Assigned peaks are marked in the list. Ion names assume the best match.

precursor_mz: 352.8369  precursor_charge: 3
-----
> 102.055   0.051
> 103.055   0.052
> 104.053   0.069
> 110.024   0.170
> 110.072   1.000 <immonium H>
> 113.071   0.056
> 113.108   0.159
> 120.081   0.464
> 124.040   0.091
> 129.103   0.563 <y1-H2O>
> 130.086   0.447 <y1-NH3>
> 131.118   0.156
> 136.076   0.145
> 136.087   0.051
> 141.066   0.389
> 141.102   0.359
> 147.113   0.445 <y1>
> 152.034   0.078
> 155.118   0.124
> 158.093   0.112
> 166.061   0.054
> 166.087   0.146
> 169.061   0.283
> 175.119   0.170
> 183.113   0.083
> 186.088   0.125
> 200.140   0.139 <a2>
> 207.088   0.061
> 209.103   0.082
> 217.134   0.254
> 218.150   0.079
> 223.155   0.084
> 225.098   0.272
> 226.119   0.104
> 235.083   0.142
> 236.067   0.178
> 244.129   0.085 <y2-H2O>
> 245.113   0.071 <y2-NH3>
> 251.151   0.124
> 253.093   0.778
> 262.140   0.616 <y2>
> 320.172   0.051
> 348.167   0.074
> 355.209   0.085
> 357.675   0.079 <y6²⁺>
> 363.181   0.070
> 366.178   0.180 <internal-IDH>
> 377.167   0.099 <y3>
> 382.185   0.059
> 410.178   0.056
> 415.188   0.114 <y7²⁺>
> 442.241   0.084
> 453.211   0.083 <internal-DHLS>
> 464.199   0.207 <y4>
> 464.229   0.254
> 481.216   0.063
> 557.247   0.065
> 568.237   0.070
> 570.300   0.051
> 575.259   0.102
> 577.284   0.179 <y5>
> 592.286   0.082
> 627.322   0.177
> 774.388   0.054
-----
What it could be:
#1 NIDHLSDDK - 0.99
Modifications: none
Elemental formula: C43H69N13O18
Calculated mass: 1055.4884 Da
Precursor error: +0.5 ppm
Intensity explained: 38%
Backbone bonds with an ion: 7 of 8
Protein match: Troponin T, fast skeletal muscle (Tnnt3, Q9QZ47)
Location: 201-209
Organism: Mus musculus
Precursor neutral mass: 1055.489 Da
Peptide ends: one end was not made by the enzyme
Stretches of unproven order: N1-I2

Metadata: In terms of species, the sample is from Mus musculus. Conditions of this sample: material: plantaris tendon; genotype: scleraxis mutant; treatment: mechanical overload; time: 7 days overload; extract: 4 M guanidine-HCl soluble fraction. Proteolytic enzyme: trypsin. Acquisition was done on Q Exactive.